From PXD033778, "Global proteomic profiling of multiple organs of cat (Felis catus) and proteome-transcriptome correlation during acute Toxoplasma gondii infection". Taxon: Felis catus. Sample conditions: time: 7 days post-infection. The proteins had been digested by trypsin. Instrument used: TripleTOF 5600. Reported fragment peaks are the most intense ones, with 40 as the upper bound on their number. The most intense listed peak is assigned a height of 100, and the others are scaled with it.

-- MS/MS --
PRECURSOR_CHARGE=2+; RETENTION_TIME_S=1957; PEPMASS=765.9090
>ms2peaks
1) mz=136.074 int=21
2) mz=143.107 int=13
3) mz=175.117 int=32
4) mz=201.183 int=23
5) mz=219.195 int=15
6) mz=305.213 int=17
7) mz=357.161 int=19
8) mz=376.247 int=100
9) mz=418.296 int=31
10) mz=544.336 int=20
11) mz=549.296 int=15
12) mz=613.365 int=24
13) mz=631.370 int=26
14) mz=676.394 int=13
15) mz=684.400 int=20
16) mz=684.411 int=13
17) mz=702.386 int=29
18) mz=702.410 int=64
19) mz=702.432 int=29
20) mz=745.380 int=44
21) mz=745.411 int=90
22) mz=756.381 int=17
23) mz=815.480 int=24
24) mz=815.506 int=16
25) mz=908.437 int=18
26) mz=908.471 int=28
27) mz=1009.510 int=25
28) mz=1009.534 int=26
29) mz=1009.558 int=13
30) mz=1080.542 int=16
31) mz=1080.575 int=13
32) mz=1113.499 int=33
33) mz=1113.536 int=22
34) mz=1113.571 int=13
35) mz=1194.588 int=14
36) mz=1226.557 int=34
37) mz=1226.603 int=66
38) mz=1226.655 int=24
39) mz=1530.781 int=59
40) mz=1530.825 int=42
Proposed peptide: (itraq8)-LEEVGPYTYR [90%]
Monoisotopic mass: 1529.8033 Da; Precursor mass error: +0.1 ppm; Share of listed intensity explained: 15%; Cleavages seen: 4 of 9; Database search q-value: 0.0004; Protein: Scavenger receptor class B member 2 (SCARB2, A0ABI7YPN9); Species: Felis catus; Stretches of unproven order: G5-Y9
Fragment matches: 136.07 = immonium Y, 175.12 = y1, 418.30 = b1, 676.39 = b3, 756.38 = y6, 1113.54 = y9, 1530.83 = precursor